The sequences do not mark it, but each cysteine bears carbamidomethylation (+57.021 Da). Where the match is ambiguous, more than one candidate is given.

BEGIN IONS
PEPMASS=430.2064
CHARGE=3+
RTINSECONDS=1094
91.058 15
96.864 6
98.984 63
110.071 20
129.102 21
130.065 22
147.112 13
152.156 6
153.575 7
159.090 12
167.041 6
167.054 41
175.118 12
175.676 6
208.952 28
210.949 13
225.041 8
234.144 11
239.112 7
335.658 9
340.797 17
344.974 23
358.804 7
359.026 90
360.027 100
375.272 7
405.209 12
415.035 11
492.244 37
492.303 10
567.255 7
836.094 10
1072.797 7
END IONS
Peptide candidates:
1. LTHCWVSGGGSK - 90%
Elemental formula: C55H85N17O17S | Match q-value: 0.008 | Precursor neutral mass: 1287.597 Da
Peak assignments: {"492.244": "y6", "129.102": "y1-H2O", "110.071": "imm H", "147.112": "y1", "159.090": "imm W", "405.209": "y5", "234.144": "y2"}

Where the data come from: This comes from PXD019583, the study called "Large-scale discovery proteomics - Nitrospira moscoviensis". Derived from Nitrospira moscoviensis. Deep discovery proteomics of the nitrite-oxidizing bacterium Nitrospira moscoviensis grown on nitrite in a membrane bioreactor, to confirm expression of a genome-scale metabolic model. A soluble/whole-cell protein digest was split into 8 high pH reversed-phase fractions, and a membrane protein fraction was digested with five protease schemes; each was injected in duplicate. Experimental condition: run type: fraction series; strain: M-1; genome: NZ_CP011801.1; material: cells; medium: NOB mineral salts medium with nitrite; setting: membrane bioreactor, steady state; extract: soluble protein fraction, high pH reversed-phase fractionated; fraction: high pH fraction 6. Proteins were proteolysed with trypsin. Spectra were acquired on Q Exactive.